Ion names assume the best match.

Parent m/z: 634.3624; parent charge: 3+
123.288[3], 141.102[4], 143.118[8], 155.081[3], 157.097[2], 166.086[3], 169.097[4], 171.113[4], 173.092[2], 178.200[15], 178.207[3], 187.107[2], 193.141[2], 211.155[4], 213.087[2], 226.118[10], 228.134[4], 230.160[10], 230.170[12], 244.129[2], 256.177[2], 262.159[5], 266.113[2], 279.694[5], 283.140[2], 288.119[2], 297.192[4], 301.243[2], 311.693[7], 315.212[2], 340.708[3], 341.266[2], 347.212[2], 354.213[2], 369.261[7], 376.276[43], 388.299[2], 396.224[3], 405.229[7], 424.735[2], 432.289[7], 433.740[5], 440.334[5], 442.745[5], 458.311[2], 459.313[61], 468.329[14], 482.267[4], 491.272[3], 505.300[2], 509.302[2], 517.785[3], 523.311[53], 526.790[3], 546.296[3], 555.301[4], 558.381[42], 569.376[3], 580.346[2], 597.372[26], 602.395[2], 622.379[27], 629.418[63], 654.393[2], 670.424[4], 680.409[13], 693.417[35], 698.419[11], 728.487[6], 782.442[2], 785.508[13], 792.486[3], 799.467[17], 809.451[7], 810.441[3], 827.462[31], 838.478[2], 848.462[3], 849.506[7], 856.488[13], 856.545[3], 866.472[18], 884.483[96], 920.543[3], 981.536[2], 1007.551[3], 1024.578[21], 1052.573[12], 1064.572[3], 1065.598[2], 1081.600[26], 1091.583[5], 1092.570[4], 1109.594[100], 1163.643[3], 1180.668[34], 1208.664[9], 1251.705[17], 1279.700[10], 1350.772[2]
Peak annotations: 376.276 is y1, 523.311 is y2, 262.159 is y2²⁺, 622.379 is y3, 311.693 is y3²⁺, 693.417 is y4, 347.212 is y4²⁺, 792.486 is y5, 849.506 is y6, 920.543 is y7, 509.302 is y8²⁺, 256.177 is b2, 369.261 is b3, 468.329 is b4, 597.372 is b5, 698.419 is b6, 827.462 is b7, 884.483 is b8, 442.745 is b8²⁺, 981.536 is b9, 491.272 is b9²⁺, 1052.573 is b10, 526.790 is b10²⁺, 1109.594 is b11, 555.301 is b11²⁺, 1208.664 is b12, 1279.700 is b13, 459.313 is y2-CH4SO, 505.300 is y2-H2O, 230.160 is y2-CH4SO²⁺, 558.381 is y3-CH4SO, 279.694 is y3-CH4SO²⁺, 629.418 is y4-CH4SO, 315.212 is y4-CH4SO²⁺, 728.487 is y5-CH4SO, 785.508 is y6-CH4SO, 856.545 is y7-CH4SO, 580.346 is b5-NH3, 680.409 is b6-H2O, 340.708 is b6-H2O²⁺, 809.451 is b7-H2O, 810.441 is b7-NH3, 405.229 is b7-H2O²⁺, 866.472 is b8-H2O, 433.740 is b8-H2O²⁺, 482.267 is b9-H2O²⁺, 517.785 is b10-H2O²⁺, 1091.583 is b11-H2O, 1092.570 is b11-NH3, 546.296 is b11-H2O²⁺, 341.266 is a3, 440.334 is a4, 569.376 is a5, 670.424 is a6, 799.467 is a7, 856.488 is a8, 1024.578 is a10, 1081.600 is a11, 1180.668 is a12, 1251.705 is a13, 141.102 is PA-CO internal, 143.118 is VA-CO internal, 155.081 is GP internal, 157.097 is GV internal, 169.097 is PA internal, 171.113 is VA internal, 226.118 is GPA internal, 228.134 is AGV internal, 283.140 is GPAG internal, 288.119 is TEG internal, 396.224 is PAGVA internal, 230.170 is whole tag
Top candidate: RVLVETEGPAGVAVM(ox)K(tmt) (99%)
Theoretical neutral mass: 1900.0655 Da; Precursor error: -0.1 ppm; Backbone bonds with an ion: 14 of 15; Protein: Enoyl-CoA delta isomerase 1, mitochondrial (Eci1, P42125); Position in protein: 33-48; Species: Mus musculus; Neutral mass: 1900.065 Da; Stretches of unproven order: R1-V2

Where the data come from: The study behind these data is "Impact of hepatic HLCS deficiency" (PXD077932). The sample was taken from Mus musculus. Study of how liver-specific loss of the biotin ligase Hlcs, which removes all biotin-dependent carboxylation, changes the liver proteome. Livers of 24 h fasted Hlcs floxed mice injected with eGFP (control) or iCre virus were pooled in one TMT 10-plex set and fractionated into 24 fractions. Recorded for this sample: run type: fraction series; material: liver; genotype: Hlcs floxed; time: 24 h fasted; tmt mix: eGFP-injected control and iCre-injected Hlcs liver knockout; fraction: 18. The peptides come from proteins digested with trypsin. The instrument in this experiment was Orbitrap Fusion Lumos; ions were fragmented by HCD.